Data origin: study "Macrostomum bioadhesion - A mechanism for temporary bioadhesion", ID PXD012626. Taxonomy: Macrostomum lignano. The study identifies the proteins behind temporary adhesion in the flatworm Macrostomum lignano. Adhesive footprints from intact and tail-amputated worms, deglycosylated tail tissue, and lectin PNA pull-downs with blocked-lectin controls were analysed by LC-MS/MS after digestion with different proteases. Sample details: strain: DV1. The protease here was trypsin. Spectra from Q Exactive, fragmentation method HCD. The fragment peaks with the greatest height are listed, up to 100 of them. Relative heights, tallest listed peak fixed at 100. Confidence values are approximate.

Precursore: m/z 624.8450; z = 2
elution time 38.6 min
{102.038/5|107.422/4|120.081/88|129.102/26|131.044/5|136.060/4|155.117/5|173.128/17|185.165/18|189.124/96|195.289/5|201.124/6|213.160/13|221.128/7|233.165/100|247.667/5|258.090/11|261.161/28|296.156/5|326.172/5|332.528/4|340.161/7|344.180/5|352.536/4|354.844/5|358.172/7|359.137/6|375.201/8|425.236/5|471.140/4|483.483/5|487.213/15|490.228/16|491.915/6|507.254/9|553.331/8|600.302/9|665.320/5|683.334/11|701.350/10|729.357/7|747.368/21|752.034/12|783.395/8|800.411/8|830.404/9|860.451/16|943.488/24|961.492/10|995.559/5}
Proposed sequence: FINDKEITVIG, almost certain
PTMs: none | Elemental formula: C57H93N13O18 | Monoisotopic mass: 1247.6762 Da | Precursor mass error: -0.6 ppm | Bonds covered: 7 of 10 | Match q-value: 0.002 | Peptide ends: one end was not made by the enzyme
Peak identities: 120.081 = immonium F | 173.128 = int(TV-CO) | 185.165 = int(VI-CO) | 189.124 = y2 | 201.124 = int(TV) | 213.160 = int(VI) | 233.165 = a2 | 261.161 = b2 | 326.172 = int(EIT-H2O) | 344.180 = int(EIT) | 358.172 = b3-NH3 | 375.201 = b3 | 487.213 = int(NDKE) | 490.228 = b4 | 729.357 = b6-H2O | 747.368 = b6 | 860.451 = b7 | 943.488 = b8-H2O | 961.492 = b8